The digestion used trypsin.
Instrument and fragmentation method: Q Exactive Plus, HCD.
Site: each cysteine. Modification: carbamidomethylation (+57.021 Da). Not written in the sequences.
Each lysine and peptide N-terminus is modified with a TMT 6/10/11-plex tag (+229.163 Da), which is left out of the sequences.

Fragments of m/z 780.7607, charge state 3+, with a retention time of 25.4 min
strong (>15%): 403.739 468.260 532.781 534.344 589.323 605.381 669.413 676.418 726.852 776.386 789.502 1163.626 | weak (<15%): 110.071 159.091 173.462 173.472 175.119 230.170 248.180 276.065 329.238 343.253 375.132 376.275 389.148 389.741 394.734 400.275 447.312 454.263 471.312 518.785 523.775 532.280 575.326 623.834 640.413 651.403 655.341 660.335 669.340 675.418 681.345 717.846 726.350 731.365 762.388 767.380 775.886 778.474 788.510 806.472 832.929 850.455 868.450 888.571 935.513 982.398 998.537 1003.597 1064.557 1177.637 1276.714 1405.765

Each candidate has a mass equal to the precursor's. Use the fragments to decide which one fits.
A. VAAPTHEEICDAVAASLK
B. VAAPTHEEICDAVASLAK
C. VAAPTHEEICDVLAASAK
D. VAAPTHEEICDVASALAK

Answer: C
Tally of matched b and y ions: 20 for A, 21 for B, 28 for C and 23 for D.

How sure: 0.99
Identified fragments:
mz,ion
110.071,H immonium
230.170,intact tag
276.065,int CD
329.238,b1
375.132,int CDV
376.275,y1
389.148,int ICD
394.734,b6-H2O(2+)
400.275,b2
403.739,b6(2+)
447.312,y2
468.260,b7(2+)
471.312,b3
523.775,b8-H2O(2+)
532.781,b8(2+)
534.344,y3
589.323,b9(2+)
605.381,y4
651.403,b5-H2O
660.335,b10-H2O(2+)
669.340,b10(2+)
669.413,b5
676.418,y5
717.846,b11-H2O(2+)
726.852,b11(2+)
767.380,b12-H2O(2+)
776.386,b12(2+)
778.474,a6
789.502,y6
806.472,b6
832.929,b13(2+)
868.450,b14(2+)
888.571,y7
935.513,b7
1003.597,y8
1064.557,b8
1163.626,y9
1177.637,b9
1276.714,y10
1405.765,y11